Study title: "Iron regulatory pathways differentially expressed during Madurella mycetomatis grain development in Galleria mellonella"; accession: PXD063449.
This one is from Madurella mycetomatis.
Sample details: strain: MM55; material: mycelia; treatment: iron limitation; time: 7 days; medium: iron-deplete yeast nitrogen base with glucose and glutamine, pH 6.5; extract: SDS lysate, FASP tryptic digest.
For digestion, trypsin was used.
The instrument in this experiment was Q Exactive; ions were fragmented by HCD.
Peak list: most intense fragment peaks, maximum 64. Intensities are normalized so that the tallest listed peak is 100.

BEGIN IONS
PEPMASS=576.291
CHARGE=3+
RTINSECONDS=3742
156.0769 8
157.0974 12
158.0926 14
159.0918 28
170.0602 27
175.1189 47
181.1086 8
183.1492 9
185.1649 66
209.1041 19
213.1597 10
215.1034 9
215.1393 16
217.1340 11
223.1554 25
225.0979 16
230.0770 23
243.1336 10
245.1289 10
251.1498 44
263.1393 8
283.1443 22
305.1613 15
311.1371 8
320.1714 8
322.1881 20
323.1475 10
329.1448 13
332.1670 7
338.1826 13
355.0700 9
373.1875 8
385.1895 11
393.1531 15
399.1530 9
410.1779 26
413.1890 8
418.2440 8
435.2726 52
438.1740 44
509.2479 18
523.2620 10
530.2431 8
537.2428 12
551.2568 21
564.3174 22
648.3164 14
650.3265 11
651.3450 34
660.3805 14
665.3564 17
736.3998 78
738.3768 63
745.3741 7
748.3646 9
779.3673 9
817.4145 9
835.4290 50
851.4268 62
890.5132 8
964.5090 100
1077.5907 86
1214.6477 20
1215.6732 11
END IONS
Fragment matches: y1-NH3+ at 158.0926; y1+ at 175.1189; a2+ at 283.1443; b2+ at 311.1371; internal LHS-H2O at 320.1714; internal LHS at 338.1826; b6++ at 373.1875; y3-NH3+ at 418.2440; y3+ at 435.2726; y4+ at 564.3174; b5+ at 648.3164; y5+ at 651.3450; y6+ at 738.3768; b6+ at 745.3741; y7-H2O+ at 817.4145; y7+ at 835.4290
Rank 1: FYLHSPFPSSEFLR (0.98)
Explained intensity: 27%; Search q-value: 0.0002; Protein match: Trehalose-phosphatase (MMYC01_201933, A0A175WCT4); Taxon: Madurella mycetomatis; Cleavage: one end was not made by the enzyme; Order taken from the database: F1-Y2, L3-S5, F12-L13